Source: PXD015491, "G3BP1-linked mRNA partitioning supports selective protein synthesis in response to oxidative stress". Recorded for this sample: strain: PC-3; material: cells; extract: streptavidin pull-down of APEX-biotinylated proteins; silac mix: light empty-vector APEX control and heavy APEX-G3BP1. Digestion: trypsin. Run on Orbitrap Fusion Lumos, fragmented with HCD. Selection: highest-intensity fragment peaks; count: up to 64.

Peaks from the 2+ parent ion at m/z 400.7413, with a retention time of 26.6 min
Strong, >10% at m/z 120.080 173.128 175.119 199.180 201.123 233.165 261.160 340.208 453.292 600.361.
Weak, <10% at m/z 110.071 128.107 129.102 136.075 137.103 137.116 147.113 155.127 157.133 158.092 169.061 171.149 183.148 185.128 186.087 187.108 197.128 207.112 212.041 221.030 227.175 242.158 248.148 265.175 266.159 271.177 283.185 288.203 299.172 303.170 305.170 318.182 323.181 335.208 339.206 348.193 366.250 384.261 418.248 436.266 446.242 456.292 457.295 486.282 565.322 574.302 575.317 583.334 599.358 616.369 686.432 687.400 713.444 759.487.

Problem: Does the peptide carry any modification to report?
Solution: Yes. On the peptide: a heavy SILAC label on K7.

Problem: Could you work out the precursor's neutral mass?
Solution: Neutral mass = 2 × (m/z − 1.00728) = 799.468 Da.

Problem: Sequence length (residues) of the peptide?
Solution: 7 amino acid residues.

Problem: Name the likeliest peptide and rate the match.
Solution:
1) SLFLGQK(+8): 0.99

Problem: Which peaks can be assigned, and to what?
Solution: 120.080 = imm F | 137.116 = y1-H2O | 155.127 = y1 | 158.092 = int(GQ-CO) | 173.128 = a2 | 186.087 = int(GQ) | 201.123 = b2 | 233.165 = int(LF-CO) | 261.160 = int(LF) | 265.175 = y2-H2O | 266.159 = y2-NH3 | 283.185 = y2 | 299.172 = int(LGQ) | 318.182 = int(FLG) | 323.181 = y3-NH3 | 340.208 = y3 | 348.193 = b3 | 436.266 = y4-NH3 | 446.242 = int(FLGQ) | 453.292 = y4 | 583.334 = y5-NH3 | 600.361 = y5 | 713.444 = y6

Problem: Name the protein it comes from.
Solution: Core histone macro-H2A.1 (MACROH2A1, O75367), residues 190 to 196.